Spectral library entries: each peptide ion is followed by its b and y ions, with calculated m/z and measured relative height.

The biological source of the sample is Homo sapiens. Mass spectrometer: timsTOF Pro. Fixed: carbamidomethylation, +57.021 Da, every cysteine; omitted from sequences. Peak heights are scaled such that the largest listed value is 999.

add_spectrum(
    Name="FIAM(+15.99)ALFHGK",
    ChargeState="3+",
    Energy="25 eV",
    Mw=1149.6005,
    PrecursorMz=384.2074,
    mzs=[261.16, 332.20, 341.19, 410.21, 479.23, 488.26, 550.27, 601.35, 672.38, 819.42],
    intensities=[676, 504, 999, 717, 616, 787, 444, 858, 969, 494],
    ion=["b2", "b3", "y3", "y7++", "b4", "y4", "b5", "y5", "y6", "y7"]
)

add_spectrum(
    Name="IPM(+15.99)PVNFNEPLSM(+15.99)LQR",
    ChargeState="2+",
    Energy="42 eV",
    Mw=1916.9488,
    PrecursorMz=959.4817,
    mzs=[358.18, 554.30, 650.33, 860.47, 929.45, 989.51, 1103.55, 1355.67, 1364.66, 1560.78],
    intensities=[999, 905, 375, 562, 406, 812, 937, 156, 671, 500],
    ion=["b3", "b5", "y5", "y7", "b8", "y8", "y9", "b12", "y11", "y13"]
)

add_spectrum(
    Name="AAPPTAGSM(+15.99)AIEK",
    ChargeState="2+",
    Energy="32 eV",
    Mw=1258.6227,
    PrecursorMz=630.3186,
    mzs=[276.16, 389.24, 509.27, 566.29, 694.34, 751.37, 822.40, 923.45, 984.48, 1020.50, 1117.56],
    intensities=[397, 705, 543, 999, 588, 338, 808, 470, 309, 162, 309],
    ion=["y2", "y3", "b6", "b7", "y6", "y7", "y8", "y9", "b11", "y10", "y11"]
)

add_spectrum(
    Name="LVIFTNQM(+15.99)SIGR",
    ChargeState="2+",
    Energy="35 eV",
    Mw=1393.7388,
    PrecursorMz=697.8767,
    mzs=[213.16, 232.14, 326.24, 345.22, 432.26, 473.31, 574.36, 579.29, 688.40, 707.35, 816.46, 821.39, 922.44, 1069.51, 1163.61, 1182.59],
    intensities=[597, 380, 298, 500, 716, 455, 291, 768, 298, 470, 313, 850, 999, 619, 559, 447],
    ion=["b2", "y2", "b3", "y3", "y4", "b4", "b5", "y5", "b6", "y6", "b7", "y7", "y8", "y9", "b10", "y10"]
)

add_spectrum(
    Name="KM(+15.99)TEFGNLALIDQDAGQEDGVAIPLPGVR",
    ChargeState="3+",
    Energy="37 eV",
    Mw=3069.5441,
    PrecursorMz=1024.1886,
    mzs=[276.14, 319.70, 331.21, 428.26, 469.23, 489.81, 504.74, 506.23, 541.35, 561.29, 617.83, 638.40, 653.30, 675.87, 704.38, 739.37, 739.90, 751.48, 796.88, 822.52, 824.36, 832.40, 860.91, 918.96, 921.59, 924.94, 937.44, 975.50, 978.61, 989.46, 1008.48, 1032.04, 1046.98, 1067.56, 1075.49, 1093.64, 1121.57, 1124.10, 1125.02, 1160.54, 1217.08, 1222.68, 1234.65, 1322.15, 1350.74, 1399.19, 1407.76, 1448.72, 1478.80, 1663.80],
    intensities=[61, 199, 116, 341, 71, 137, 90, 102, 43, 213, 123, 999, 66, 113, 113, 163, 201, 277, 38, 168, 50, 123, 85, 57, 69, 104, 121, 76, 140, 168, 229, 87, 140, 90, 69, 54, 85, 97, 109, 93, 175, 194, 100, 73, 19, 74, 76, 119, 99, 73],
    ion=["b2", "y6++", "y3", "y4", "b8++", "y10++", "b9++", "b4", "y5", "b10++", "b11++", "y6", "b5", "y13++", "y14++", "b13++", "y15++", "y7", "b14++", "y8", "b7", "b15++", "b16++", "y18++", "y9", "b17++", "b8", "y19++", "y10", "b18++", "b9", "y20++", "b19++", "y21++", "b20++", "y11", "b10", "y22++", "b21++", "b22++", "b23++", "y12", "b11", "b25++", "y13", "b27++", "y14", "b28++", "y15", "b15"]
)

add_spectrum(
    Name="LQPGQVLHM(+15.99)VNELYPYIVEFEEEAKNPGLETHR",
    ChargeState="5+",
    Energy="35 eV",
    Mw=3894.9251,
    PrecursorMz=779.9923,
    mzs=[242.15, 312.18, 339.20, 405.22, 413.23, 462.24, 524.28, 542.27, 560.30, 561.80, 623.35, 626.33, 655.35, 681.85, 690.85, 712.37, 736.44, 738.39, 755.37, 809.43, 819.92, 828.90, 873.49, 893.42, 923.47, 942.96, 949.98, 999.50, 1051.56, 1081.03, 1119.60, 1120.57, 1122.60, 1129.56, 1211.09, 1267.63, 1656.80],
    intensities=[576, 328, 192, 527, 320, 88, 503, 807, 543, 519, 384, 272, 208, 168, 192, 80, 416, 464, 623, 799, 256, 759, 368, 424, 344, 999, 336, 623, 376, 336, 256, 168, 96, 488, 464, 711, 200],
    ion=["b2", "y2", "b3", "y7++", "y3", "y8++", "b5", "y4", "b10++", "y10++", "b6", "y11++", "y5", "b12++", "y12++", "y6", "b7", "b13++", "y13++", "y7", "b14++", "y14++", "b8", "y15++", "y8", "y16++", "b16++", "y17++", "y9", "y18++", "b10", "b19++", "y10", "y19++", "y20++", "y21++", "y14"]
)

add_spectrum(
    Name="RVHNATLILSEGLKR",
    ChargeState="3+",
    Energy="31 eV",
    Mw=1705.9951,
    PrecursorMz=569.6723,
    mzs=[254.14, 289.66, 303.21, 340.19, 393.24, 396.73, 401.74, 416.30, 473.32, 507.28, 509.81, 578.32, 602.36, 679.36, 689.39, 792.45, 802.48, 905.53, 915.56, 1018.62, 1028.65],
    intensities=[507, 597, 233, 745, 507, 523, 317, 312, 285, 206, 233, 137, 428, 534, 824, 222, 999, 201, 222, 211, 53],
    ion=["b4++", "b5++", "y2", "b6++", "b3", "b7++", "y7++", "y3", "y4", "b4", "b9++", "b5", "y5", "b6", "y6", "b7", "y7", "b8", "y8", "b9", "y9"]
)

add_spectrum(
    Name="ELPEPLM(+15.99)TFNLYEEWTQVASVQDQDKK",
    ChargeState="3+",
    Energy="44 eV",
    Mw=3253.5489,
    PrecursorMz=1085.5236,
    mzs=[243.13, 275.21, 340.19, 390.23, 469.23, 518.29, 559.30, 566.28, 623.33, 633.32, 679.37, 761.38, 826.40, 831.41, 860.45, 927.45, 947.48, 977.46, 1018.52, 1074.52, 1091.03, 1117.58, 1164.56, 1215.08, 1245.64, 1288.60, 1393.67, 1458.19, 1464.71, 1506.72],
    intensities=[453, 697, 116, 395, 557, 732, 999, 511, 686, 465, 267, 337, 535, 709, 674, 523, 290, 755, 488, 314, 627, 476, 546, 314, 325, 790, 918, 267, 302, 790],
    ion=["b2", "y2", "b3", "y3", "b4", "y4", "y10++", "b5", "y11++", "y5", "b6", "y6", "b7", "y14++", "y7", "b8", "y8", "y16++", "y9", "b9", "y18++", "y10", "y19++", "y20++", "y11", "y21++", "y23++", "y24++", "b12", "y25++"]
)

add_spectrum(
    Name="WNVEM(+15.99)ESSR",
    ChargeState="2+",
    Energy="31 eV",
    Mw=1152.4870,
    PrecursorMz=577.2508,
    mzs=[262.15, 301.13, 349.18, 478.23, 529.24, 625.26, 754.30, 853.37, 967.41, 979.38],
    intensities=[500, 999, 849, 882, 999, 516, 833, 799, 166, 749],
    ion=["y2", "b2", "y3", "y4", "b4", "y5", "y6", "y7", "y8", "b8"]
)

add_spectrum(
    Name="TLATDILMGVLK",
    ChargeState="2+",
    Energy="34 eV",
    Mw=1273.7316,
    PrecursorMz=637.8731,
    mzs=[215.14, 260.20, 286.18, 359.27, 387.22, 416.29, 502.25, 547.33, 615.33, 660.41, 773.50, 888.52, 989.57, 1060.61],
    intensities=[476, 134, 295, 436, 288, 811, 309, 818, 342, 965, 771, 798, 999, 912],
    ion=["b2", "y2", "b3", "y3", "b4", "y4", "b5", "y5", "b6", "y6", "y7", "y8", "y9", "y10"]
)

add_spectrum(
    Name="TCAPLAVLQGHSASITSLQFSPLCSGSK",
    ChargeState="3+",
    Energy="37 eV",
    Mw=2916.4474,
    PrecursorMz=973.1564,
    mzs=[262.09, 333.12, 378.20, 538.23, 612.31, 614.30, 651.31, 697.35, 706.35, 713.37, 748.37, 753.89, 804.41, 826.45, 835.40, 847.93, 904.47, 968.50, 982.47, 1042.04, 1085.55, 1103.05, 1110.52, 1188.10, 1293.17, 1310.64, 1328.69],
    intensities=[781, 678, 597, 310, 643, 632, 253, 735, 964, 632, 632, 655, 333, 999, 482, 459, 735, 264, 482, 539, 264, 655, 184, 769, 471, 517, 126],
    ion=["b2", "b3", "y4", "y5", "y11++", "b6", "y6", "b14++", "y13++", "b7", "y7", "b15++", "b16++", "b8", "y8", "b17++", "b18++", "b19++", "y9", "b20++", "b21++", "y21++", "y10", "y23++", "y25++", "y12", "y26++"]
)

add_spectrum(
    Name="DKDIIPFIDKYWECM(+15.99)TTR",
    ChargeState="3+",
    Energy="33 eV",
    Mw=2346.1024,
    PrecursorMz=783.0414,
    mzs=[244.13, 342.64, 359.16, 471.77, 472.24, 500.20, 524.25, 585.32, 645.78, 674.86, 682.38, 684.28, 703.30, 759.84, 813.32, 829.45, 832.42, 833.37, 881.90, 938.44, 942.53, 994.98, 999.40, 1036.48, 1052.50, 1057.56, 1162.47, 1290.56, 1348.71],
    intensities=[197, 795, 659, 318, 999, 477, 371, 643, 893, 651, 318, 83, 386, 696, 288, 189, 257, 424, 348, 999, 98, 98, 530, 469, 833, 272, 379, 348, 76],
    ion=["b2", "y5++", "b3", "b8++", "b4", "y7++", "y4", "b5", "y9++", "b11++", "b6", "y5", "y10++", "y11++", "y6", "b7", "b13++", "y12++", "y13++", "y14++", "b8", "y15++", "y7", "b16++", "y16++", "b9", "y8", "y9", "b11"]
)

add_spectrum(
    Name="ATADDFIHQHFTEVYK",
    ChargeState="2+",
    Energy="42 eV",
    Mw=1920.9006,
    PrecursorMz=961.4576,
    mzs=[310.18, 359.16, 409.24, 474.18, 538.29, 621.25, 639.33, 734.34, 786.40, 871.39, 923.46, 999.45, 1051.52, 1136.51, 1188.58, 1283.58, 1563.76],
    intensities=[999, 132, 264, 477, 241, 321, 126, 247, 201, 310, 235, 207, 253, 121, 132, 247, 69],
    ion=["y2", "b4", "y3", "b5", "y4", "b6", "y5", "b7", "y6", "b8", "y7", "b9", "y8", "b10", "y9", "b11", "y12"]
)